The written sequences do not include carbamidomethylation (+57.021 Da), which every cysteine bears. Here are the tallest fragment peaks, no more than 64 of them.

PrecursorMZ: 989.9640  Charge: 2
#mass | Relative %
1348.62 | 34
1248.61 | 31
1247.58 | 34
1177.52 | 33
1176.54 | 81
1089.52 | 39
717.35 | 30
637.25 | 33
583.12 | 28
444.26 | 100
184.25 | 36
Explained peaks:
- 444.26: y4
- 1089.52: y11
- 1176.54: y12
- 1247.58: y13
- 1348.62: y14
Suggested sequence: VDLSSETASGGSVETDPTAR
Est. probability: 90%
Molecular formula: C79H131N23O36 | Matched intensity: 60% | Cleavages seen: 5 of 19 | Order not fixed by the main ion series: V1-E6, G10-D16, P17-R20

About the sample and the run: The sample was sourced from Aspergillus brasiliensis CBS 101740. Sample details: strain: CBS 101740; material: conidia; treatment: untreated control; dose: 0 J/cm2. Digestion was done with trypsin. The peptides were measured on Q Exactive HF.